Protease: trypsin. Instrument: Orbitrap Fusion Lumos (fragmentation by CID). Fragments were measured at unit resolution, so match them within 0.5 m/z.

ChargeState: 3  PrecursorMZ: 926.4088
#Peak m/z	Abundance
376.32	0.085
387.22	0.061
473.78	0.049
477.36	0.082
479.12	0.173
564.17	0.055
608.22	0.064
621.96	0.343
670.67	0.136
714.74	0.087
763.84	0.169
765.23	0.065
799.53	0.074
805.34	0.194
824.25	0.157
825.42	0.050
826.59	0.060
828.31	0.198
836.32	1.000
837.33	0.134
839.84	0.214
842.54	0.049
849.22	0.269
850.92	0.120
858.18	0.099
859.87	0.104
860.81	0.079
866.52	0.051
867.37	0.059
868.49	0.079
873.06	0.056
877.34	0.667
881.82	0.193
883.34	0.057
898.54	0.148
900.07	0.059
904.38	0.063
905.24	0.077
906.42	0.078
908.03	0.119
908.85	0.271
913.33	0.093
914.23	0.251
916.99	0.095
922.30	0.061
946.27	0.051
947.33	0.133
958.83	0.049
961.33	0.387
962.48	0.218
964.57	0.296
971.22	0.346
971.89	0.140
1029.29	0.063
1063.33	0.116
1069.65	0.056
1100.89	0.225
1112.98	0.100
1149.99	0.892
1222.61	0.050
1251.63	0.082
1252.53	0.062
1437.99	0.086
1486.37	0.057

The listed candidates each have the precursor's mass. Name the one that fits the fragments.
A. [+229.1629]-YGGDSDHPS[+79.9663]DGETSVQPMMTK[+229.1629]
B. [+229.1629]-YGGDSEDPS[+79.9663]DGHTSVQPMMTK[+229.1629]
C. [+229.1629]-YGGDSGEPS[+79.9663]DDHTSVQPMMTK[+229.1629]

Final answer: A, [+229.1629]-YGGDSDHPS[+79.9663]DGETSVQPMMTK[+229.1629]. Matched b and y ions by option: 17 for A, 12 for B and 11 for C.

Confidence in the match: 0.98
Labelled peaks:
mz,ion
836.32,y(5)
961.33,b(7)
971.22,b(16)²⁺
621.96,b(10)-H3PO4²⁺
964.57,y(6)
908.85,y(14)²⁺
849.22,b(14)-H2O²⁺ or b(14)-NH3²⁺
962.48,b(7) iso1
805.34,b(13)-H2O²⁺
479.12,a(3)
763.84,b(12)²⁺
824.25,b(6)
898.54,b(15)-H2O²⁺
670.67,b(10)²⁺
837.33,y(5) iso1
947.33,y(6)-NH3
859.87,y(14)-H3PO4²⁺
858.18,b(15)-H3PO4²⁺ or b(14)²⁺
714.74,b(12)-H3PO4²⁺
376.32,y(1)
1251.63,y(9)
477.36,y(2)
765.23,b(13)-H3PO4²⁺
608.22,y(3)
1029.29,y(17)-H3PO4²⁺
1252.53,y(9) iso1
922.30,b(16)-H3PO4²⁺
564.17,b(9)-H3PO4²⁺
825.42,b(6) iso1